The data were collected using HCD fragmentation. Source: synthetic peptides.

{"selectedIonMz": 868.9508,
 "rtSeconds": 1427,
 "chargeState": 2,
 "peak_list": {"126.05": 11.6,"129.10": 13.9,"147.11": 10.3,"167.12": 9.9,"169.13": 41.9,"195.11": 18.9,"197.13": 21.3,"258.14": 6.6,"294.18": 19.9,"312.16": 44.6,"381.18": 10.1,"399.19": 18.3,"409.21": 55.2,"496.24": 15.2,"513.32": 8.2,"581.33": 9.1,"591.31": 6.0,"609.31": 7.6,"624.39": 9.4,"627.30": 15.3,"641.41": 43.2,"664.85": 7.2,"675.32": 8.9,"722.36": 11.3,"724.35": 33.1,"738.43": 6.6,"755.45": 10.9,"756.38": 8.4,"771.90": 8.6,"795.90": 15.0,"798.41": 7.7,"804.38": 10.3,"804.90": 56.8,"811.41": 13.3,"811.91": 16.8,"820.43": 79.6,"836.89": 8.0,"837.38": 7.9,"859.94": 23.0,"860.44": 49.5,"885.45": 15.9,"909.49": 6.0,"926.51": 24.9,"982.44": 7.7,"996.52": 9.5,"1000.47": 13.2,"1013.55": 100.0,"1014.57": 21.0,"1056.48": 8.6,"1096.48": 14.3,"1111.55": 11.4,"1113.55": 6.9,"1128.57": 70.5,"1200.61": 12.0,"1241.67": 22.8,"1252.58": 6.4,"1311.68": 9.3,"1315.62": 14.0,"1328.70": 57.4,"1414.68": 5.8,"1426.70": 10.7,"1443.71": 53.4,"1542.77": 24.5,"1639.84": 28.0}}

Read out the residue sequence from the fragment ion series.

With a charge of 2+, the precursor at m/z 868.9508 amounts to 1735.887 Da as a neutral molecule.

Reading from the C-terminal end, the y series starts at water plus a proton (19.018):
y1 147.11: +128.09 = K
y? 641.41: +494.30 = residues left unassigned
y? 755.45: +114.04 = N
y? 926.51: +171.06 = perhaps G + N (order unknown)
y? 1013.55: +87.04 = S
y? 1128.57: +115.02 = D
y? 1241.67: +113.10 = L/I
y? 1328.70: +87.03 = S
y? 1443.71: +115.01 = D
y? 1542.77: +99.06 = V
y? 1639.84: +97.07 = P
Difference between MH+ and the last y ion: 97.05 = P

We read the b series from the N-terminus, starting from a proton (1.007):
b2 195.11: +194.10 = perhaps P + P
b3 294.18: +99.07 = V
b4 409.21: +115.03 = D
b5 496.24: +87.03 = S
b6 609.31: +113.07 = L/I
b7 724.35: +115.04 = D
b? 982.44: +258.09 = perhaps E + E
b? 1096.48: +114.04 = N

What the steps support is PPVDSLDS[gap 171.06]N[gap 494.30]K; they leave the rest open. L is written for L/I.

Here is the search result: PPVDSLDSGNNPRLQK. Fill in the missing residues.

GN accounts for the 171.06 gap (calc. 171.064).
PRLQ accounts for the 494.30 gap (calc. 494.297).
Its calculated mass is 1735.885 Da, and the precursor gives 1735.887.

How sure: almost certain, 99%
Interpreted peaks: 147.11 y1 +K, 641.41 y5, 755.45 y6 +N, 926.51 y8 +GN, 1013.55 y9 +S, 1128.57 y10 +D, 1241.67 y11 +L, 1328.70 y12 +S, 664.85 y12 2+, 1443.71 y13 +D, 722.36 y13 2+, 1542.77 y14 +V, 771.90 y14 2+, 1639.84 y15 +P, 820.43 y15 2+, 195.11 b2 +PP, 294.18 b3 +V, 409.21 b4 +D, 496.24 b5 +S, 609.31 b6 +L, 724.35 b7 +D, 982.44 b10 +SGN, 1096.48 b11 +N, 675.32 b13 2+ +PR, 795.90 b15 2+ +LQ, 129.10 y1-H2O, 258.14 y2-NH3, 624.39 y5-NH3, 738.43 y6-NH3, 909.49 y8-NH3, 996.52 y9-NH3, 1111.55 y10-NH3, 1311.68 y12-NH3, 1426.70 y13-NH3, 811.41 y15-H2O 2+, 811.91 y15-NH3 2+, 591.31 b6-H2O, 167.12 a2, 859.94 prec-H2O 2+, 860.44 prec-NH3 2+, 169.13 PV-CO internal, 197.13 PV internal, 312.16 PVD internal, 399.19 PVDS internal